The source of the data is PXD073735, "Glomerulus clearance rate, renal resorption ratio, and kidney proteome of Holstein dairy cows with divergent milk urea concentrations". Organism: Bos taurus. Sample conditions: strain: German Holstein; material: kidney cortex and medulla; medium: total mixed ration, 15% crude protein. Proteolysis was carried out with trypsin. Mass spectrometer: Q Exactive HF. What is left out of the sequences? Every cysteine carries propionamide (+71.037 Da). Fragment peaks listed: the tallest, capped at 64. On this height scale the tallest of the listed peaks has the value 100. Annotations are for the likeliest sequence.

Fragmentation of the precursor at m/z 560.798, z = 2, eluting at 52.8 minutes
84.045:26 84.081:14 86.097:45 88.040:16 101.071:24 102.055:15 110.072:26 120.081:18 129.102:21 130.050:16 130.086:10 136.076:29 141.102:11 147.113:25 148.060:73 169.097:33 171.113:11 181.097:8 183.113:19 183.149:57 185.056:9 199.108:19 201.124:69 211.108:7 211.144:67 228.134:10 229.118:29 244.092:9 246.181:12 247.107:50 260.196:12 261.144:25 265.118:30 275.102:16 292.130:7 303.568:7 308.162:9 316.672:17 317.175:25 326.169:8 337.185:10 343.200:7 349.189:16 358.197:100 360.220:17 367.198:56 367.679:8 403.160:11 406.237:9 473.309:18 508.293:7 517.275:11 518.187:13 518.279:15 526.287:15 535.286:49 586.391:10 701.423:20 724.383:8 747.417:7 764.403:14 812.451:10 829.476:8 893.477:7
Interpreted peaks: 148.06 y1+ | 261.14 y2+ | 358.20 y3+ | 526.29 y5+ | 724.38 y7+ | 229.12 b2+ | 326.17 b3+ | 130.05 y1-H2O+ | 211.11 b2-H2O+ | 308.16 b3-H2O+ | 102.06 a1+ | 201.12 a2+ | 367.20 internal PAPT | 535.29 internal PAPTPA | 84.05 immonium E-H2O | 86.10 immonium L/I
Putative IDs:
  EVPAPTPAPLE: 0.99
Calculated monoisotopic mass: 1119.5812 Da
Intensity explained: 40%
Observed mass: 1119.581 Da
Peptide ends: one end was not made by the enzyme